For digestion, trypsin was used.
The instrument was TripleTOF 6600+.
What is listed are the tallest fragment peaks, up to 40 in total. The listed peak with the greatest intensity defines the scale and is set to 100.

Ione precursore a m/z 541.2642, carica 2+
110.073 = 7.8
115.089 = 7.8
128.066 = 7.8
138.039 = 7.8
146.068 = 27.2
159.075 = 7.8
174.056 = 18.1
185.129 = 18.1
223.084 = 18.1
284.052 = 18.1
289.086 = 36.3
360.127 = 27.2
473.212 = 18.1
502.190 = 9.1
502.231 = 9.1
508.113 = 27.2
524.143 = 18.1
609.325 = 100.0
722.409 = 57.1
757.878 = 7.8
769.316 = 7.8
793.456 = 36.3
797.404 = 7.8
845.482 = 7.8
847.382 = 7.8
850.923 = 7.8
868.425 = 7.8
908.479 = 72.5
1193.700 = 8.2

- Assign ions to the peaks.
  b1 (174.06); int(AI) (185.13); b2 (289.09); b3 (360.13); b4 (473.21); y5 (609.33); y6 (722.41); y7 (793.46); y8 (908.48)

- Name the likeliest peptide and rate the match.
  1. [Acetyl]-MDAILDFSK 0.99

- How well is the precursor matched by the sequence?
  We calculate m/z 541.2654, so the error is -2.1 ppm.

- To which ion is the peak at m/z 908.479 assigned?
  m/z 908.479 corresponds to y8, i.e. the last 8 residues (DAILDFSK), charge 1+.

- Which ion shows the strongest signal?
  m/z 609.325 is y5: the last 5 residues (LDFSK), charge 1+.